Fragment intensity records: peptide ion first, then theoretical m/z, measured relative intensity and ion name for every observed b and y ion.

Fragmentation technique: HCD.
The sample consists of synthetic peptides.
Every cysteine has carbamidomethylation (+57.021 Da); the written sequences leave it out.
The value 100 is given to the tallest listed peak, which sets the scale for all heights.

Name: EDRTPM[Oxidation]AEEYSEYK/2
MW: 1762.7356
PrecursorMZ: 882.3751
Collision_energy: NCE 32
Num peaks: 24
147.113 45 y1
310.176 100 y2
401.178 14 b3
439.219 9 y3
473.700 5 b8 2+
502.226 32 b4
526.251 23 y4
538.222 14 b9 2+
689.314 18 y5
746.314 5 b6
760.340 18 y12 2+
817.351 9 b7
817.854 9 y13 2+
818.357 23 y6
946.393 14 b8
947.399 9 y7
1018.436 5 y8
1075.436 27 b9
1238.499 9 b10
1262.525 9 y10
1325.531 9 b11
1363.572 5 y11
1454.574 41 b12
1617.637 9 b13

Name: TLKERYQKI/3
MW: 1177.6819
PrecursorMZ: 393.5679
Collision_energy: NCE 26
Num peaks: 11
132.102 6 y1
215.139 9 b2
260.197 3 y2
418.735 9 y6 2+
460.253 3 b7 2+
482.782 100 y7 2+
524.301 16 b8 2+
539.324 22 y8 2+
707.420 1 y5
836.462 5 y6
919.500 2 b7

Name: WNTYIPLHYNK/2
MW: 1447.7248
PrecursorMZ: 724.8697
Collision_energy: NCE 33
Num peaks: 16
147.113 8 y1
261.156 12 y2
301.130 39 b2
386.211 3 y6 2+
402.177 17 b3
424.219 15 y3
561.278 28 y4
565.241 4 b4
674.362 4 y5
678.325 2 b5
771.415 100 y6
884.499 19 y7
888.461 2 b7
1047.562 11 y8
1148.610 17 y9
1262.653 6 y10

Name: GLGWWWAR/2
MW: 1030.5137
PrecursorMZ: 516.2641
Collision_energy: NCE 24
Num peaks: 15
171.113 22 b2
175.119 7 y1
228.134 8 b3
246.156 10 y2
309.661 2 y4 2+
402.701 9 y5 2+
414.214 13 b4
431.211 7 y6 2+
432.235 30 y3
487.753 4 y7 2+
600.293 3 b5
618.315 100 y4
786.372 1 b6
804.394 16 y5
861.415 92 y6

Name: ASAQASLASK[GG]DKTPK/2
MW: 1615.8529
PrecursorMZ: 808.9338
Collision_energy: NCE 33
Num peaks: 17
147.113 16 y1
244.166 95 y2
345.213 24 y3
358.172 29 b4
429.209 17 b5
473.308 17 y4
594.833 17 y10 2+
630.351 24 y11 2+
694.381 23 y12 2+
729.899 17 y13 2+
773.415 21 y14 2+
917.505 43 y7
988.542 92 y8
1101.626 46 y9
1188.658 100 y10
1259.695 69 y11
1373.702 25 b13

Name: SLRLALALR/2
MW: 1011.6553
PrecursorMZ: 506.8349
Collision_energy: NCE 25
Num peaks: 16
175.119 100 y1
201.123 19 b2
271.176 22 b5 2+
288.203 5 y2
357.224 36 b3
359.240 12 y3
363.237 8 b7 2+
406.777 6 y7 2+
419.779 8 b8 2+
472.324 11 y4
541.346 9 b5
543.361 28 y5
654.430 13 b6
656.445 52 y6
725.467 41 b7
838.551 88 b8

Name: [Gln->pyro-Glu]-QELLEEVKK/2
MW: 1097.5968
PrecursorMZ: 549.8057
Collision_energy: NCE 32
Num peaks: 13
147.113 74 y1
241.082 16 b2
275.208 40 y2
354.166 46 b3
373.226 21 y6 2+
374.276 19 y3
429.768 25 y7 2+
467.250 17 b4
503.319 38 y4
596.293 6 b5
632.361 100 y5
745.445 62 y6
858.529 13 y7

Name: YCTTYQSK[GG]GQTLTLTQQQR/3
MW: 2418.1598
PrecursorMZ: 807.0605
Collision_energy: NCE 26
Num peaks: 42
175.119 7 y1
303.178 9 y2
324.101 48 b2
330.675 2 y5 2+
387.217 2 y6 2+
425.149 9 b3
431.236 14 y3
437.741 3 y7 2+
494.283 2 y8 2+
526.197 8 b4
544.807 1 y9 2+
559.295 26 y4
608.836 1 y10 2+
637.347 2 y11 2+
660.342 75 y5
666.288 3 b10 2+
689.260 5 b5
716.812 6 b11 2+
758.416 8 y12 2+
773.426 50 y6
801.932 17 y13 2+
817.319 8 b6
823.878 4 b13 2+
865.961 9 y14 2+
874.474 100 y7
880.420 3 b14 2+
904.351 3 b7
930.943 2 b15 2+
947.492 17 y15 2+
987.558 33 y8
998.016 13 y16 2+
1048.540 44 y17 2+
1088.606 29 y9
1128.556 6 y18 2+
1146.488 4 b8
1203.510 2 b9
1216.664 4 y10
1273.686 17 y11
1331.568 2 b10
1432.616 1 b11
1545.700 2 b12
1602.856 2 y13

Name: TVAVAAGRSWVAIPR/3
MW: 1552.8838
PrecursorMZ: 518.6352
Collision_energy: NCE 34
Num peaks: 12
175.119 4 y1
201.123 18 b2
272.160 9 b3
456.293 3 y4
521.301 4 y9 2+
555.361 2 y5
556.820 10 y10 2+
592.338 33 y11 2+
641.867 20 b13 2+
677.391 100 y13 2+
726.925 2 y14 2+
828.473 2 y7

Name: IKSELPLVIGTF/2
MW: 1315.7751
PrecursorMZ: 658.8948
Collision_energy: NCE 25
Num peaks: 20
166.086 100 y1
242.186 19 b2
267.134 68 y2
324.155 41 y3
329.218 3 b3
391.245 4 b7 2+
437.239 43 y4
440.779 9 b8 2+
458.261 24 b4
525.832 5 b10 2+
536.308 8 y5
571.345 61 b5
576.355 6 b11 2+
668.398 3 b6
746.445 44 y7
781.482 15 b7
880.550 58 b8
993.634 33 b9
1050.656 10 b10
1151.703 3 b11